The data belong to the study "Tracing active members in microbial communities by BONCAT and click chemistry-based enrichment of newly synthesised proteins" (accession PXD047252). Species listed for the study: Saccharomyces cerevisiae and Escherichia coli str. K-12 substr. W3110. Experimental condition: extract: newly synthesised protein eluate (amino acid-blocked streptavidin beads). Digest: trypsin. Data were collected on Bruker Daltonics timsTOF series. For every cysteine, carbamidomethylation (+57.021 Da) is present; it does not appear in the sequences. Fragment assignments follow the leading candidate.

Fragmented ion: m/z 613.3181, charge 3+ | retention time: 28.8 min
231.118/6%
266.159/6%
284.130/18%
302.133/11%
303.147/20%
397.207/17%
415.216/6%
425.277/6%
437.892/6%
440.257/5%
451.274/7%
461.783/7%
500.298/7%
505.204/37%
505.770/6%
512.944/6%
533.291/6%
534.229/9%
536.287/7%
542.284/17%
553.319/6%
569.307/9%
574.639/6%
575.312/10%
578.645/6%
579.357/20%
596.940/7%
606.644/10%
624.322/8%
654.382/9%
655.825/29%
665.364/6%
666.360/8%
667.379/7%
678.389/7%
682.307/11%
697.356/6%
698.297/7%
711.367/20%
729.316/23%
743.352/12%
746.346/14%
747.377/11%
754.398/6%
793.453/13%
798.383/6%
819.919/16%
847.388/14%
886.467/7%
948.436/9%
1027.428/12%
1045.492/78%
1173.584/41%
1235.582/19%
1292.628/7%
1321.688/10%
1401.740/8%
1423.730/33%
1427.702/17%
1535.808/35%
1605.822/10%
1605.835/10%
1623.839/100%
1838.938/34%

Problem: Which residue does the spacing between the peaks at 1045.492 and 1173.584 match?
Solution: Difference 128.092, in line with lysine (K) (residue mass 128.095).

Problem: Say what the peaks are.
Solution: 266.159: internal HK | 302.133: b3 | 303.147: y2 | 397.207: b4-H2O | 415.216: b4 | 505.204: y4 | 512.944: y13³⁺ | 655.825: y11²⁺ | 665.364: b6 | 667.379: b12²⁺ | 729.316: y6-NH3 | 746.346: y6 | 793.453: b7 | 847.388: y7 | 948.436: y8 | 1045.492: y9 | 1173.584: y10 | 1292.628: y11-H2O | 1423.730: y12 | 1535.808: b14 | 1605.835: y14-H2O | 1623.839: y14

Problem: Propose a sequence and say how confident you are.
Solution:
1. DVSLLHKPTTQISDFH [0.99]